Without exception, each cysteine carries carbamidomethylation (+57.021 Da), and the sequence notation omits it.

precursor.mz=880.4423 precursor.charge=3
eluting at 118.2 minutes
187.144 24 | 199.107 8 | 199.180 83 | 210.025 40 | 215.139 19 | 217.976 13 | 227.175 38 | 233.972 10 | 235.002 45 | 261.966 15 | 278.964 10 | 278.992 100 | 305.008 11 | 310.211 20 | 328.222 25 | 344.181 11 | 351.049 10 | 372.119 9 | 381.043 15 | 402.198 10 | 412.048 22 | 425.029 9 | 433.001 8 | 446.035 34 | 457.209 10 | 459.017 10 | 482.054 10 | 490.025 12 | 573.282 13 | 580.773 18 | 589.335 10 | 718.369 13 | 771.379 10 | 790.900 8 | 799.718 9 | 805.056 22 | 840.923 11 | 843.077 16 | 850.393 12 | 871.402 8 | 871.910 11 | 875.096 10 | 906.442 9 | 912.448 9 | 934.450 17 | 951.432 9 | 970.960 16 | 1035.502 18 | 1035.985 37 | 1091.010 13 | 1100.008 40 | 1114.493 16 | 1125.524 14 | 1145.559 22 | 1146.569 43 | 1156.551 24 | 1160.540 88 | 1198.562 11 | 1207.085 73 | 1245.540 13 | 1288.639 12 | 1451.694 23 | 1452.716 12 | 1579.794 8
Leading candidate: LITLEEEMTKYKPESEELTAER
Posterior probability: 99%
Close rivals: none found
Mods: none; Molecular formula: C114H187N27O42S; Calculated monoisotopic mass: 2638.3048 Da; Precursor mass error: +0.1 ppm; Backbone bonds with an ion: 14 of 21; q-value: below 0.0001; Source protein: Protein disulfide-isomerase (P4HB, P07237); Protein positions: 317-338; Organism: Homo sapiens; Observed mass: 2638.305 Da; Residues whose order the peaks leave open: P13-E14, S15-E16, L18-R22
Assignments: internal IT-CO = 187.14; a(2) = 199.18; internal IT = 215.14; b(2) = 227.18; b(3)-H2O = 310.21; b(3) = 328.22; internal TLE = 344.18; y(10)^2 = 580.77; y(5) = 589.34; y(6) = 718.37; y(20)^3 = 805.06; y(14)^2 = 840.92; y(15)^2 = 906.44; y(8) = 934.45; y(16)^2 = 970.96; y(17)^2 = 1035.50; y(18)-H2O^2 = 1091.01; y(18)^2 = 1100.01; y(19)^2 = 1156.55; y(10) = 1160.54; y(20)-NH3^2 = 1198.56; y(20)^2 = 1207.09; y(11) = 1288.64; y(12) = 1451.69; y(13) = 1579.79

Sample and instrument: The study's record names Homo sapiens and Mus musculus. Protease for the digest: trypsin. The experiment used Q Exactive as its mass spectrometer.